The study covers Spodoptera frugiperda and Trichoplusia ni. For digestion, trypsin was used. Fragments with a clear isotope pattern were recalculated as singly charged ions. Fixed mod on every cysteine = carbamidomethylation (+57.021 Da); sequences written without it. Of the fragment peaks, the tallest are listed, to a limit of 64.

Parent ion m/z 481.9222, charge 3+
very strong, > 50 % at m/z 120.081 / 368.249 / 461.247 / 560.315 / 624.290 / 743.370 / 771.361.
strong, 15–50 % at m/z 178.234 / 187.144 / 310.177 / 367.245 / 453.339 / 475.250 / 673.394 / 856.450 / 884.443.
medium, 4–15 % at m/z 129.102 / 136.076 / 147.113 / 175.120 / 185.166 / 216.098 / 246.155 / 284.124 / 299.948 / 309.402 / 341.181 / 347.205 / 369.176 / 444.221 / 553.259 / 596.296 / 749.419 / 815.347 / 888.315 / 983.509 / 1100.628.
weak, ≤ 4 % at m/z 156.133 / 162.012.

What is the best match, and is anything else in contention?
[-17.0265]-QMRPGAFLVNTAR
How sure: confident

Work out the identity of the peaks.
ion	m/z
Imm-F	120.081
y1+	175.120
NT internal	216.098
y2+	246.155
y3+	347.205
y4-NH3+	444.221
y4+	461.247
b5+	553.259
y5+	560.315
a6+	596.296
b6+	624.290
y6+	673.394
a7+	743.370
b7+	771.361
a8+	856.450
b8+	884.443
b9+	983.509

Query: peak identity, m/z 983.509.
The identity of the m/z 983.509 peak is b9+: the first 9 residues (QMRPGAFLV), charge 1+.

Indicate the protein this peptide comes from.
C-terminal-binding protein isoform X1 (LOC118270708, A0A2H1W7H4, Spodoptera frugiperda), residues 255 to 267 (shared; other genes: 1).

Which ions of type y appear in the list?
y1, y2, y3, y4, y5 and y6.

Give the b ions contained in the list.
b5, b6, b7, b8 and b9.